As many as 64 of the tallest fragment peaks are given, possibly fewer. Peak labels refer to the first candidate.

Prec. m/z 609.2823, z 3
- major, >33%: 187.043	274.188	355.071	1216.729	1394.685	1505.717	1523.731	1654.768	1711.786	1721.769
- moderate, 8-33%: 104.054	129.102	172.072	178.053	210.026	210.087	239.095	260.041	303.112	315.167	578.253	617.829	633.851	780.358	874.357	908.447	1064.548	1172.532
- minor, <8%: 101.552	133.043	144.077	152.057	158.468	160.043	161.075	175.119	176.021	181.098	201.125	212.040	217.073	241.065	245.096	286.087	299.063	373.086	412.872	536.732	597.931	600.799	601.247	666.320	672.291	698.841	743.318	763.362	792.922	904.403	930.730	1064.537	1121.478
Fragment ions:
- y1+ +R, 175.119
- y2+ +V, 274.188
- y5+ +YND, 666.320
- y6+ +N, 780.358
- y9+ +GVK, 1064.548
- y11++ +GI, 617.829
- y12+ +C(+57.02), 1394.685
- y13+ +E, 1523.731
- y14+ +M, 1654.768
- y15+ +G, 1711.786
- b2+ +NG, 172.072
- b3+ +M, 303.112
- y13-H2O+, 1505.717
- b3-NH3+, 286.087
- a2+, 144.077
- immonium M, 104.054
- immonium C(cam), 133.043
Matches:
#1 NGMEC(+57.02)GIGVKNYNDVR 99%
Share of listed intensity explained: 51%
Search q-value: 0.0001
Protein match: Translation initiation factor IF-2 (infB, P0A706)
Residues: 857-872
Protein's organism: Escherichia coli
Observed mass: 1824.825 Da
Residues the ladder does not order: G6-I7, G8-K10, Y12-D14

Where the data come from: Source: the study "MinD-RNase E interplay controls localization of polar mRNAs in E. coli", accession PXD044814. The biological source of the sample is Escherichia coli. Sample conditions: strain: chi1488 (minicell-producing); material: minicells (cell poles); extract: anti-GFP pull-down of MS2-GFP-bound RNA, on-bead tryptic digest. The protease used was trypsin. The spectra were recorded on Q Exactive Plus. Fragment m/z values are singly charged equivalents where a charge could be assigned, and as recorded otherwise.